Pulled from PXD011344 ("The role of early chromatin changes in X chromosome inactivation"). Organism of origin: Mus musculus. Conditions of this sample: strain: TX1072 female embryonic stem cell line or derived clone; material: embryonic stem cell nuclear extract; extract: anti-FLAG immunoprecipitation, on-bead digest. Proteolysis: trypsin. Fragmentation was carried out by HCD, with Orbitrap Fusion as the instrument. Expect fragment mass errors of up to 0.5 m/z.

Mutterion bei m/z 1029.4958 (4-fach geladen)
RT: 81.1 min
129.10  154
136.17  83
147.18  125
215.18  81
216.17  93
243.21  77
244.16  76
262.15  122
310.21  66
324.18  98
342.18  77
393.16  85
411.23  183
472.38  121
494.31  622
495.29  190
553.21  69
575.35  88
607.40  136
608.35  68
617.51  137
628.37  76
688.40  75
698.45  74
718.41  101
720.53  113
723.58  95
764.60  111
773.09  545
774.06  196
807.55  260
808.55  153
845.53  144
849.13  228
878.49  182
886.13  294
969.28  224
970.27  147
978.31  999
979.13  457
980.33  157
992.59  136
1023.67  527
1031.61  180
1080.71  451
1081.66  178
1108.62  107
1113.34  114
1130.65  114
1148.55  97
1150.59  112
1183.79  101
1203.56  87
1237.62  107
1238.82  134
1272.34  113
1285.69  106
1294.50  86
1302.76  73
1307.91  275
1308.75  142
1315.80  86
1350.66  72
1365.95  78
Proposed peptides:
1. SKGPLSQLCDTN(+0.98)EAVEETQEPPESPPLSASNASLLPSYK - 45%
2. SKGPLSQLCDTNEAVEETQ(+0.98)EPPESPPLSASNASLLPSYK - 20%
The fragments leave the site open.
Neutral mass: 4113.954 Da
Explained peaks for the first candidate: 129.10 y1-H2O, 136.17 Y immonium, 147.18 y1, 216.17 b2, 310.21 y2, 342.18 a4, 494.31 y4, 495.29 y4 iso1, 553.21 b6-NH3, 607.40 y5, 608.35 y5 iso1, 698.45 b7, 720.53 y6, 723.58 b14^2+, 773.09 b15^2+ or y15^2+, 807.55 y7, 808.55 y7 iso1, 878.49 y8, 969.28 y19-H2O^2+, 978.31 y19^2+, 992.59 y9, 1080.71 b20^2+, 1130.65 b11, 1150.59 y11, 1237.62 y12, 1350.66 y13